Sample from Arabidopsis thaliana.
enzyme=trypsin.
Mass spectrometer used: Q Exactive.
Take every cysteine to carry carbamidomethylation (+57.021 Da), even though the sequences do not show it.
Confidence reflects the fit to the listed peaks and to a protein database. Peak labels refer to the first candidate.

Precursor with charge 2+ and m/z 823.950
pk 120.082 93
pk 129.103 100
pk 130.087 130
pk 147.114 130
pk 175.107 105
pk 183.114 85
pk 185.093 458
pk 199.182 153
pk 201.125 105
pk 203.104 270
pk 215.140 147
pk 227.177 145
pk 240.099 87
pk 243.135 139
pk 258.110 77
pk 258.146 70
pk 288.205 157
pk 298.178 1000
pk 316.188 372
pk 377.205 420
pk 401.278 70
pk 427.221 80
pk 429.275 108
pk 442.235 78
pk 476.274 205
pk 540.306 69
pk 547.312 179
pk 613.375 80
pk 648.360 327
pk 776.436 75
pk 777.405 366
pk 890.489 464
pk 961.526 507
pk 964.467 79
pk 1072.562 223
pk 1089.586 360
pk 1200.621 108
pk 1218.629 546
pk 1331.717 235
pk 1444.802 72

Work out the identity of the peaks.
129.103: y1-18, 130.087: y1-17, 147.114: y1, 175.107: a2, 183.114: internal VT-18, 185.093: b2-18, 199.182: internal LL-28, 201.125: internal VT, 203.104: b2, 215.140: internal TL, 227.177: internal LL, 240.099: internal EQ-18, 243.135: internal LE, 258.110: internal EQ, 258.146: y2-18, 298.178: b3-18, 316.188: b3, 377.205: y3, 401.278: a4, 429.275: b4, 442.235: internal LEQA, 476.274: y4, 540.306: b5-18, 547.312: y5, 648.360: y6, 777.405: y7, 890.489: y8, 961.526: y9, 1072.562: y10-17, 1089.586: y10, 1200.621: y11-18, 1218.629: y11, 1331.717: y12, 1444.802: y13

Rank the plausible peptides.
{"TTLLEQALETAVTEK": 0.99}